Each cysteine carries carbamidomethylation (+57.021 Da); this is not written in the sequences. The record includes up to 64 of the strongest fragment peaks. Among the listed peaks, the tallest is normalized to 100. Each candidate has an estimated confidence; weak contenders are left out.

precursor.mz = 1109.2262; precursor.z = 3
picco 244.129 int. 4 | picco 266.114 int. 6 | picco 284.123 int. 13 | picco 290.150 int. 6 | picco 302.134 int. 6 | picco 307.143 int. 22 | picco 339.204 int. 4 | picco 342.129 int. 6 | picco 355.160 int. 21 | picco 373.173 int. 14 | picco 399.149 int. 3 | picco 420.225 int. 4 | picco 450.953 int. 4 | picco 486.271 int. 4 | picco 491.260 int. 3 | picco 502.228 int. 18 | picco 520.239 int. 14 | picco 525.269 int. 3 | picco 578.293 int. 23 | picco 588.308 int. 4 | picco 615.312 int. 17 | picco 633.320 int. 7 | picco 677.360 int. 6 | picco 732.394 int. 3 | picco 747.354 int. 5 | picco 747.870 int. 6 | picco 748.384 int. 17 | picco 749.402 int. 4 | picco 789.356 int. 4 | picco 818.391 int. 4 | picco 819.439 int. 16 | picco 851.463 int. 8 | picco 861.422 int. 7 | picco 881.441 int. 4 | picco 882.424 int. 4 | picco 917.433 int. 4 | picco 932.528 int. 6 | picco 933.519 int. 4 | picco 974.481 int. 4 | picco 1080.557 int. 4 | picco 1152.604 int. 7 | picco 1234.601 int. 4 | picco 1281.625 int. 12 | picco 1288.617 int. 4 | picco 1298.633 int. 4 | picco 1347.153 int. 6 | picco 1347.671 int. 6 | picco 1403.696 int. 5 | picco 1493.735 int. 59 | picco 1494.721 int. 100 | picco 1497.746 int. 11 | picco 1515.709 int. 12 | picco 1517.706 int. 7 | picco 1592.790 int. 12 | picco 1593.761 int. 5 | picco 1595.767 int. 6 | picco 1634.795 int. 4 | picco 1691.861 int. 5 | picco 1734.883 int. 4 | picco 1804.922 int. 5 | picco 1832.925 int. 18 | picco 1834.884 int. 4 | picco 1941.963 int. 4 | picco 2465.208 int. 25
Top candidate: ETAAFIVEPIQGEAGVVVPDEGYLAAVSALCK with a sodium ion in place of a proton (+21.982 Da) (unlocalised)
How sure: 0.90
Protein match: Ornithine aminotransferase (BJF96_g1823, A0A2J8F4Y4)
Residues: 217-248
Taxon: Verticillium dahliae
Labelled peaks: 1493.735 = y14 | 2465.208 = y24 | 578.293 = y5 | 307.143 = y2 | 355.160 = b4-H2O | 1832.925 = b18 | 502.228 = b5-H2O | 615.312 = b6-H2O | 748.384 = y7 | 819.439 = y8 | 373.173 = b4 | 520.239 = b5 | 284.123 = b3-H2O | 1281.625 = y12 | 1592.790 = y15 | 861.422 = b8 | 633.320 = b6 | 1152.604 = y11 | 1517.706 = b15-H2O | 932.528 = y9 | 1347.153 = y26^2+ | 302.134 = b3 | 342.129 = int(PDE) | 290.150 = int(AAF) | 677.360 = y6 | 747.354 = y14^2+ | 1403.696 = y27^2+ | 1691.861 = y16 | 420.225 = y3 | 244.129 = int(TAA) | 1634.795 = b16 | 1288.617 = y25-H2O^2+ | 399.149 = int(PDEG) | 732.394 = b7 | 491.260 = y4

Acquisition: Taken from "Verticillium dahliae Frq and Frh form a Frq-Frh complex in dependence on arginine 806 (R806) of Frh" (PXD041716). Sample source (organism): Verticillium dahliae JR2. Sample details: strain: JR2; material: mycelium; medium: simulated xylem medium; time: 2 days; extract: GFP pull-down eluate. Cleavage enzyme: trypsin. Data acquired on Q Exactive HF. The software merged each recognised isotope cluster into one peak at charge 1.